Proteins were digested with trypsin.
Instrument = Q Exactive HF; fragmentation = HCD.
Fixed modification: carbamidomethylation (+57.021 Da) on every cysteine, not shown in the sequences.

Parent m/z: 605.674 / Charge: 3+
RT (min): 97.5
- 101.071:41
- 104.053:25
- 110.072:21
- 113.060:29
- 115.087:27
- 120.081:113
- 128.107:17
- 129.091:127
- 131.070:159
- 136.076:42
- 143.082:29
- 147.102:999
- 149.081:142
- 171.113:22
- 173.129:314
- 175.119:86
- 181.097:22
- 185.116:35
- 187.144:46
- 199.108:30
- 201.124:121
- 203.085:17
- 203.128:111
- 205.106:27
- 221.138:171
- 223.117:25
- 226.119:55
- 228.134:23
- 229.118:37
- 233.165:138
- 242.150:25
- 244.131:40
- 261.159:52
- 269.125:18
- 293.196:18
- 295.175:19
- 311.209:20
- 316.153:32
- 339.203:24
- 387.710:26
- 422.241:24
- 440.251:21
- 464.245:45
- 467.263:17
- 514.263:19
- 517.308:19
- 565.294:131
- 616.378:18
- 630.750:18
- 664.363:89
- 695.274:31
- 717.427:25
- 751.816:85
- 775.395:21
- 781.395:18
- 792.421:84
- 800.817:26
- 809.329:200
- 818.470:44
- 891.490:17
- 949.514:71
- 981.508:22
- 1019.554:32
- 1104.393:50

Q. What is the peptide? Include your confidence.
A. AATIQPTIGAVQVTTSTR
ID confidence: firm

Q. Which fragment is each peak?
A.
101.071,imm. Q
115.087,a2
143.082,b2
175.119,y1
226.119,b3-H2O
244.131,b3
339.203,b4-H2O
387.710,y7-H2O²⁺
464.245,y4
467.263,b5-H2O
565.294,y5
664.363,y6
775.395,y7-NH3
792.421,y7
891.490,y8
1019.554,y10

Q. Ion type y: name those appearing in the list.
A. y1, y4, y5, y6, y7, y8 and y10.

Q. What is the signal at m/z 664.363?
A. m/z 664.363 is y6: the last 6 residues (VTTSTR), charge 1+.